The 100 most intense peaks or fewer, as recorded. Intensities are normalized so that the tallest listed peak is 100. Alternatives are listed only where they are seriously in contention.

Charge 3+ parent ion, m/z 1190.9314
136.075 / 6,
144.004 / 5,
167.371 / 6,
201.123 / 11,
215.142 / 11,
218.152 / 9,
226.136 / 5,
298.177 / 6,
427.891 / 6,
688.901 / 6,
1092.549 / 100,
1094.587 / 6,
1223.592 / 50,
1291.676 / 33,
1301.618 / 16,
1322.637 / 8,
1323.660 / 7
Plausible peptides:
1. AARPMMTEGGSIVTLTYLGGELVMPNYNVMGVAK (prob. 60%)
Neutral mass: 3569.772 Da
Ions assigned: y2 = 218.152; y10 = 1092.549; y11 = 1223.592; y12 = 1322.637; b13 = 1301.618; y2-NH3 = 201.123; imm Y = 136.075

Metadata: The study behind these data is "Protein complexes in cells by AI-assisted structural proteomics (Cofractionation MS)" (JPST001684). organism=Bacillus subtilis subsp. subtilis str. 168. Sample details: strain: 168. The peptides result from digestion with trypsin. Spectrometer: Q Exactive.